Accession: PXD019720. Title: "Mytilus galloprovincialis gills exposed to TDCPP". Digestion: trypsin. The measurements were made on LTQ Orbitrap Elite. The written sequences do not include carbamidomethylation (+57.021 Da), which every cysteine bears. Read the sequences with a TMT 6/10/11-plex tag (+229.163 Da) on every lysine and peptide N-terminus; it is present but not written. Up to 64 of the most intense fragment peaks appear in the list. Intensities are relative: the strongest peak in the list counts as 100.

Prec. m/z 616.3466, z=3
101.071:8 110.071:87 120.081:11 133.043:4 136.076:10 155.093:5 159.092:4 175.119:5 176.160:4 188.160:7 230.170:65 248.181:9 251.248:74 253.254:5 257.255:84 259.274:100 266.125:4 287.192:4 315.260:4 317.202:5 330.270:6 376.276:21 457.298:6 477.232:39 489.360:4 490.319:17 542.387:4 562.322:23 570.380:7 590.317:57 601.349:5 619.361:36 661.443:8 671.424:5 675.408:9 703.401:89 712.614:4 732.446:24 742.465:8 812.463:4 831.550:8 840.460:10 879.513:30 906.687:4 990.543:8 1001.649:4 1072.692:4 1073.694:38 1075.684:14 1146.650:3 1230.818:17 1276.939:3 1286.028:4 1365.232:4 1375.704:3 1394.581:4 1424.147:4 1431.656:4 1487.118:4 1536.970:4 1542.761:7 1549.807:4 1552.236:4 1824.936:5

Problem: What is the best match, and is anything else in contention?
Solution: SCILHQFIENK
How sure: 99%
Other possibilities: none

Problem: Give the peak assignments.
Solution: {"376.276": "y1+", "490.319": "y2+", "619.361": "y3+", "732.446": "y4+", "879.513": "y5+", "317.202": "b1+", "477.232": "b2+", "590.317": "b3+", "703.401": "b4+", "840.460": "b5+", "601.349": "y3-H2O+", "990.543": "y6-NH3+", "562.322": "a3+", "675.408": "a4+", "812.463": "a5+", "266.125": "internal HQ", "101.071": "immonium Q", "110.071": "immonium H", "120.081": "immonium F", "133.043": "immonium C(cam)", "230.170": "whole tag"}

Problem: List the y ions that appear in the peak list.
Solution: y1, y2, y3, y4 and y5.

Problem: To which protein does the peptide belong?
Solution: small monomeric GTPase (MGAL_10B052685, A0A8B6BU58), residues 22 to 32.

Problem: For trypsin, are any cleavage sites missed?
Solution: The peptide contains none.